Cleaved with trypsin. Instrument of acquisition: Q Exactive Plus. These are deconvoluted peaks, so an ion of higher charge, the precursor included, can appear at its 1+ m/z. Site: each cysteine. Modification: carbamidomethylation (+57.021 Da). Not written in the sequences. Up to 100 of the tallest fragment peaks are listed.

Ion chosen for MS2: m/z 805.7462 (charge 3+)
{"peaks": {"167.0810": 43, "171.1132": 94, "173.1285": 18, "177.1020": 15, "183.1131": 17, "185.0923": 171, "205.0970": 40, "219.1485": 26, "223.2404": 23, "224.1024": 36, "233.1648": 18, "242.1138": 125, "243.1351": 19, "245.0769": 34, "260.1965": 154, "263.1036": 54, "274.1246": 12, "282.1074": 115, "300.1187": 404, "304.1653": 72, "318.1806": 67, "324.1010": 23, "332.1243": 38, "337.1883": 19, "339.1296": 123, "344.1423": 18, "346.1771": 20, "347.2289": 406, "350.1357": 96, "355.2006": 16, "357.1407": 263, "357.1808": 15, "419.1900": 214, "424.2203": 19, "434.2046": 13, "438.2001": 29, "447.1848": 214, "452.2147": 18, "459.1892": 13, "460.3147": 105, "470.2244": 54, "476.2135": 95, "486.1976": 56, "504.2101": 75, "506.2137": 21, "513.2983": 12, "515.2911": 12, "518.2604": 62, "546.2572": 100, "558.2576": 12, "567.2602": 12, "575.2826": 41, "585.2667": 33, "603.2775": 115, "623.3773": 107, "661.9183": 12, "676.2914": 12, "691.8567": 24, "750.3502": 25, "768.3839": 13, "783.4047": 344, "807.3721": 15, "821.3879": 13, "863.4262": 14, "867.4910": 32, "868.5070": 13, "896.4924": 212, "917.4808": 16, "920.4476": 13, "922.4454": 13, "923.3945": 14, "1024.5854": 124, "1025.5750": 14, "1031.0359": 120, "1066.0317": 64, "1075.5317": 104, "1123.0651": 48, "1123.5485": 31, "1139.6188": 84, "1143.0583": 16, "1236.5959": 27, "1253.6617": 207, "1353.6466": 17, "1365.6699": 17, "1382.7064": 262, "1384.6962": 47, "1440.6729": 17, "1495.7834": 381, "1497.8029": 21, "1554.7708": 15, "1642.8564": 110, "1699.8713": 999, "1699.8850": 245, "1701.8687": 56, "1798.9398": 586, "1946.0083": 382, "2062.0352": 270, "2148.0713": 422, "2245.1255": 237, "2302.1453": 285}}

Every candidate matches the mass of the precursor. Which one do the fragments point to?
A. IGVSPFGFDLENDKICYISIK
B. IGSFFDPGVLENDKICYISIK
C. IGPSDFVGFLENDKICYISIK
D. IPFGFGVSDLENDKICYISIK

C fits best. Matched b and y ions by option: 17 for A, 18 for B, 25 for C and 14 for D.

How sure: confident, 99%
Matched peaks: internal PS-H2O (167.0810); b2 (171.1132); internal GF-CO (177.1020); internal PS (185.0923); internal GF (205.0970); internal GPS-H2O (224.1024); internal GPS (242.1138); internal LE (243.1351); y2 (260.1965); internal DF (263.1036); internal IC (274.1246); internal PSD-H2O (282.1074); internal PSD (300.1187); internal FVG (304.1653); internal GFL (318.1806); internal CY (324.1010); internal SDF-H2O (332.1243); b4-H2O (337.1883); y3 (347.2289); internal SDF (350.1357); b4 (355.2006); internal GPSD (357.1407); internal DFVG (419.1900); internal PSDF (447.1848); b5-H2O (452.2147); y4 (460.3147); b5 (470.2244); internal PSDFV (546.2572); internal PSDFVG (603.2775); y5 (623.3773); y11++ (691.8567); y6 (783.4047); y7 (896.4924); b9 (920.4476); y8 (1024.5854); y17++ (1031.0359); y18-NH3++ (1066.0317); y19++ (1123.0651); y9 (1139.6188); y20-NH3++ (1143.0583); y10 (1253.6617); y11-NH3 (1365.6699); y11 (1382.7064); y12 (1495.7834); y13 (1642.8564); y14 (1699.8713); y15 (1798.9398); y16 (1946.0083); y18 (2148.0713); y19 (2245.1255); y20 (2302.1453)